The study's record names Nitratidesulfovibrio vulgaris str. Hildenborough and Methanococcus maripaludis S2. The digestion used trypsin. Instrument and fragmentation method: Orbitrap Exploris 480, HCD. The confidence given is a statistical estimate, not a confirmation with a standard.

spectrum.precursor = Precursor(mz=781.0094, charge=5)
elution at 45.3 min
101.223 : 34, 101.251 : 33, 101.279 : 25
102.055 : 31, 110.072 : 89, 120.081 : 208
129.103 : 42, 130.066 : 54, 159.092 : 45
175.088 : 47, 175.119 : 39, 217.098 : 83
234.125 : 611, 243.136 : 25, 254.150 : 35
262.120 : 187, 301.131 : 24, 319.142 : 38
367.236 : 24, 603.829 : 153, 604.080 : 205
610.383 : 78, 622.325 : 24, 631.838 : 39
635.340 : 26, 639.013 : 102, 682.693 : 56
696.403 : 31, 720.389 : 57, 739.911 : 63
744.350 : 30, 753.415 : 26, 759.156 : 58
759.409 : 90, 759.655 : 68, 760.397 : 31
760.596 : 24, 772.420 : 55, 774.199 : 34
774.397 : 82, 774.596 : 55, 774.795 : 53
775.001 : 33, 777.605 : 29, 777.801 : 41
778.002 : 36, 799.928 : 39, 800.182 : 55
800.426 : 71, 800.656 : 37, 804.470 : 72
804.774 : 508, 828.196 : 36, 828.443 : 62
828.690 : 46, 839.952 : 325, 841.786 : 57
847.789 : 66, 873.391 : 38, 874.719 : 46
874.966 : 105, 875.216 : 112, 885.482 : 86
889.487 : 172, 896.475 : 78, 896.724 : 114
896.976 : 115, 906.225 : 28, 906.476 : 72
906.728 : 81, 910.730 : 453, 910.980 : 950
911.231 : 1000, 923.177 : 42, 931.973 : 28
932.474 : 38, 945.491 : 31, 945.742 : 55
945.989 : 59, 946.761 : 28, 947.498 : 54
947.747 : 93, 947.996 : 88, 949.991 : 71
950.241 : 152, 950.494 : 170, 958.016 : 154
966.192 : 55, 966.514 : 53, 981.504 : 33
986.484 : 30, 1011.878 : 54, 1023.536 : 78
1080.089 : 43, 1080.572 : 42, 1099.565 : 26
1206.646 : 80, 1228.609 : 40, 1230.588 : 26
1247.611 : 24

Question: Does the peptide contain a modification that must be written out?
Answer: No, nothing to report.

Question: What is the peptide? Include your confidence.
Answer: NFGSWLYHEILEPGVLMHVAESGDKVYTVRVGAAR - almost certain

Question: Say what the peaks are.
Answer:
immonium E	102.055
immonium H	110.072
immonium F	120.081
immonium W	159.092
y1	175.119
a2	234.125
internal PGV	254.150
b2	262.120
b3-H2O	301.131
b3	319.142
internal PGVL	367.236
internal PGVLMH	635.340
y18³⁺	639.013
y19³⁺	682.693
y13²⁺	696.403
y20³⁺	720.389
y14²⁺	739.911
y21³⁺	753.415
y22³⁺	772.420
p-NH3⁵⁺	777.605
p-NH3⁵⁺ isotope	777.801
p-NH3⁵⁺ 2nd isotope	778.002
y23³⁺	804.774
y16²⁺	839.952
y24³⁺	847.789
y25³⁺	885.482
y17²⁺	889.487
y26³⁺	923.177
y18²⁺	958.016
y27³⁺	966.192
y28³⁺	1011.878
y19²⁺	1023.536
y20²⁺	1080.089
y23²⁺	1206.646

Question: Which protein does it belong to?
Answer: Sulfite reductase, dissimilatory-type subunit beta (dsvB, P45575, Nitratidesulfovibrio vulgaris), residues 37 to 71.

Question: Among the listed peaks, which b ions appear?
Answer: b2 and b3.

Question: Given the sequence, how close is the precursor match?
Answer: Taking 781.0029 as the calculated m/z, the error equals +8.3 ppm.